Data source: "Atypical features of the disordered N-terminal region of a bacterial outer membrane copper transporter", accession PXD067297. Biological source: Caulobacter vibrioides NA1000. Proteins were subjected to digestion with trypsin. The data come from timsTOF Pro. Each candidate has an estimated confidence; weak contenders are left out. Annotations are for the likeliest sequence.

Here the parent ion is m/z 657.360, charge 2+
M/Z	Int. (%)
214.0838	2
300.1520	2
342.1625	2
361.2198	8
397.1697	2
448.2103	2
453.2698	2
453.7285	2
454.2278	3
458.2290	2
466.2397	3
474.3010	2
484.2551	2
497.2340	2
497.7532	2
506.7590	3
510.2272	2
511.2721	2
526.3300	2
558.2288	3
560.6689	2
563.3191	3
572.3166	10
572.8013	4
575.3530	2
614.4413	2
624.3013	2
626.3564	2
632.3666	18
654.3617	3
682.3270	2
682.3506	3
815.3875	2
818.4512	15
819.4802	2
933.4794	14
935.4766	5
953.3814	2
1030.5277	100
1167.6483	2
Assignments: y3 at 361.2198; y8-H2O(2+) at 458.2290; y4 at 474.3010; y9-H2O(2+) at 506.7590; y10(2+) at 572.3166; y5 at 575.3530; y6 at 632.3666; a6 at 654.3617; b6 at 682.3506; y7 at 818.4512; y8 at 933.4794; y9 at 1030.5277
Peptide: LGLPDWGTLSVR
Confidence in the match: 0.99
PTMs: none
Monoisotopic mass: 1312.7139 Da
Protein: TonB-dependent receptor (CCNA_02910, A0A0H3CBS1)
Position in protein: 823-834
Species: Caulobacter vibrioides